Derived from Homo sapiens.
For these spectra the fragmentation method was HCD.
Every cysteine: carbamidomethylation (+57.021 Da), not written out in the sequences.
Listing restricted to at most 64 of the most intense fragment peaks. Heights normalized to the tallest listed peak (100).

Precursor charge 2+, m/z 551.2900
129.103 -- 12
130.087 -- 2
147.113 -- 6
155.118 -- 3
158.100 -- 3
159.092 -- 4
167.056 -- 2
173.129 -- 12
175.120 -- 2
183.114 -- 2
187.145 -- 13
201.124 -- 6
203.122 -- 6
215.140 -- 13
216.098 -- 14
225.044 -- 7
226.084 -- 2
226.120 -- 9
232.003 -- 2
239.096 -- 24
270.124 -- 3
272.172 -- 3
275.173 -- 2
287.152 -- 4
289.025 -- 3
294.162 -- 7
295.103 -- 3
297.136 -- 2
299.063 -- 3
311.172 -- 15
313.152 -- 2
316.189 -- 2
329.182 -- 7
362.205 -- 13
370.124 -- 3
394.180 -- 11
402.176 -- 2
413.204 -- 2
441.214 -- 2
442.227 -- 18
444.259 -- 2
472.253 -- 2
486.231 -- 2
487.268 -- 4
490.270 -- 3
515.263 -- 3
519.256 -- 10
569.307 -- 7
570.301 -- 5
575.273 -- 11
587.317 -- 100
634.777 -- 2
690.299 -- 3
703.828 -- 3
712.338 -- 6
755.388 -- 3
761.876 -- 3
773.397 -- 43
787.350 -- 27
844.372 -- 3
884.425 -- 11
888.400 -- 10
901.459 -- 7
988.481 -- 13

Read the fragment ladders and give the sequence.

For the precursor at m/z 551.2900 in charge state 2+, the neutral mass is 1100.565 Da.

y ladder, read from the C-terminal end, beginning with water plus a proton (19.018):
y1 147.113: +128.095 = K
y2 275.173: +128.060 = Q
y3 362.205: +87.032 = S
y5 587.317: +225.112 = a gap (could be P + Q, in either order)
y6 773.397: +186.080 = W
y7 901.459: +128.062 = Q
y8 988.481: +87.022 = S
Last y ion to MH+: 113.09 = L/I

b ions in order from the N-terminus, measured from a proton (1.007):
b2 201.124: +200.117 = a gap (could be L/I + S, or T + V, in either order)
b3 329.182: +128.058 = Q
b4 515.263: +186.081 = W

These singly charged ions give only part of the sequence: LSQW<gap 225.112>SQK. I and L are not distinguished.

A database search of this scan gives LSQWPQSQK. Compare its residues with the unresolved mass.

PQ accounts for the 225.112 gap (calc. 225.111).
Calculated mass 1100.561 Da; observed 1100.565 Da.

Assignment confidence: 99%
Fragment assignments:
129.103,y(1)-H2O
130.087,y(1)-NH3
147.113,y(1)
159.092,imm(W)
173.129,a(2)
183.114,b(2)-H2O
201.124,b(2)
216.098,internal SQ
226.120,internal PQ
275.173,y(2)
294.162,y(5)++
311.172,b(3)-H2O
313.152,internal PQS
329.182,b(3)
362.205,y(3)
402.176,internal SQW
441.214,internal PQSQ
442.227,y(7)-H2O++
472.253,y(4)-H2O
486.231,y(8)-NH3++
487.268,a(4)
515.263,b(4)
569.307,y(5)-H2O
587.317,y(5)
755.388,y(6)-H2O
773.397,y(6)
884.425,y(7)-NH3
901.459,y(7)
988.481,y(8)